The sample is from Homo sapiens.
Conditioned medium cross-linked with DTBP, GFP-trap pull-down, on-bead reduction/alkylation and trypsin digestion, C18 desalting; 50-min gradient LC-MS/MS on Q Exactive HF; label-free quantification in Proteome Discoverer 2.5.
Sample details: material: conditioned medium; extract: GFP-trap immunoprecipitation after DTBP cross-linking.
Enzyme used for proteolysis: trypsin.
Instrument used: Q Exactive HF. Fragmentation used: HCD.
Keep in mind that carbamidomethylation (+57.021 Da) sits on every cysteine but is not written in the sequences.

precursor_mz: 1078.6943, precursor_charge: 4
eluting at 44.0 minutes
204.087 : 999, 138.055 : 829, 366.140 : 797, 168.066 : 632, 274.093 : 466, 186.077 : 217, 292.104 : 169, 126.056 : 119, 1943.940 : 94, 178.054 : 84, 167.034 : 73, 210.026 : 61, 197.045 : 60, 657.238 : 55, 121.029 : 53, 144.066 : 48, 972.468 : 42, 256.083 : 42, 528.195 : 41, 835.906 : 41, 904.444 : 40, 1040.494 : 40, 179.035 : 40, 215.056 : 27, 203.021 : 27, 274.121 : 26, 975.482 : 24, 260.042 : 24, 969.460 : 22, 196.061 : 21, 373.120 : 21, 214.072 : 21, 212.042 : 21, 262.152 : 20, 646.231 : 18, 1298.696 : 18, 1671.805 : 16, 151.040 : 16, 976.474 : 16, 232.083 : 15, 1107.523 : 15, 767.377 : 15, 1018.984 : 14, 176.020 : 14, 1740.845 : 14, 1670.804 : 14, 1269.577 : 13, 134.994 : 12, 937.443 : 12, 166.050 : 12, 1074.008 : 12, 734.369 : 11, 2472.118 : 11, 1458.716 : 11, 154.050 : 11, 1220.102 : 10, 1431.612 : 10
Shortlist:
1. LCPDCPLLAPLN(+2569.90)DSR with an M+1 precursor - 90%
Calculated monoisotopic mass: 4309.7381 Da
Cleavages seen: 5 of 14
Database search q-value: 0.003
Source protein: Alpha-2-HS-glycoprotein (AHSG, P12763)
Position in protein: 145-159
Protein's organism: Bos taurus
Order not shown by the fragments: L1-C2, P3-C5, P6-L8, P10-D13, S14-R15
Annotation: 138.055 is oxonium HexNAc fragment; 144.066 is oxonium HexNAc fragment; 168.066 is oxonium HexNAc-2H2O; 186.077 is oxonium HexNAc-H2O; 204.087 is oxonium HexNAc; 262.152 is y2+; 274.093 is oxonium NeuAc-H2O; 274.121 is b2+; 292.104 is oxonium NeuAc; 366.140 is oxonium HexHexNAc; 373.120 is int. CPD; 528.195 is oxonium Hex2HexNAc; 646.231 is b5+; 657.238 is oxonium HexHexNAcNeuAc; 734.369 is y13++; 969.460 is b8+; 972.468 is Y1++; 1040.494 is b9+; 1074.008 is Y2++; 1740.845 is Y0+; 1943.940 is Y1+